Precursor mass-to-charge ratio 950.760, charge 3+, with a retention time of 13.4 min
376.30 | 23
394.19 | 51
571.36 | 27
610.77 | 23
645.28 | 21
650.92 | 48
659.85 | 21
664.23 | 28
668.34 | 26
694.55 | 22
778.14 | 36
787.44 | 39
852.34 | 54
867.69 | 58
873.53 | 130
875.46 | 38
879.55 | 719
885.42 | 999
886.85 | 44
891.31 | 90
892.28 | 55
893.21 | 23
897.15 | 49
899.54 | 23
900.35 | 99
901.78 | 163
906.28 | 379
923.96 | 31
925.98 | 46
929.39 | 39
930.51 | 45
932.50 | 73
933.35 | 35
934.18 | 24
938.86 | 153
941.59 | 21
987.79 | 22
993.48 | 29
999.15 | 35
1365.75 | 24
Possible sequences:
#1 (+229.16)-K(+229.16)MS(+79.97)GGSTMS(+79.97)SGGGNTNNSNSK(+229.16), probability 45%
#2 (+229.16)-K(+229.16)MS(+79.97)GGS(+79.97)TMSSGGGNTNNSNSK(+229.16), probability 15%
#3 (+229.16)-K(+229.16)MSGGS(+79.97)TMS(+79.97)SGGGNTNNSNSK(+229.16), probability 10%
#4 (+229.16)-K(+229.16)MS(+79.97)GGST(+79.97)MSSGGGNTNNSNSK(+229.16), probability 10%
Measured neutral mass: 2849.258 Da
Peak identities for the first candidate: 394.19 -> b3-H3PO4²⁺, 610.77 -> b8-H3PO4²⁺, 659.85 -> b8²⁺, 664.23 -> y4, 787.44 -> b3-H3PO4, 873.53 -> y15-H2O²⁺, 885.42 -> b3, 906.28 -> y17-H3PO4²⁺, 929.39 -> b14²⁺, 987.79 -> b16-H3PO4²⁺, 993.48 -> y7, 999.15 -> b5

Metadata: The biological material was derived from Homo sapiens. The study examines how short (3 h) amino acid withdrawal remodels the phosphoproteome of cytosolic and nuclear fractions of HEK293T cells. Fractionated samples from fed and starved cells were combined by TMT labelling, enriched for phosphopeptides and split into high-pH fractions. Recorded for this sample: strain: HEK293T; material: cells; extract: phosphopeptide enrichment (Fe-NTA); fraction: 6. The protein sample was treated with trypsin for digestion. These are CID spectra acquired on Orbitrap Fusion Lumos. Expect fragment mass errors of up to 0.5 m/z.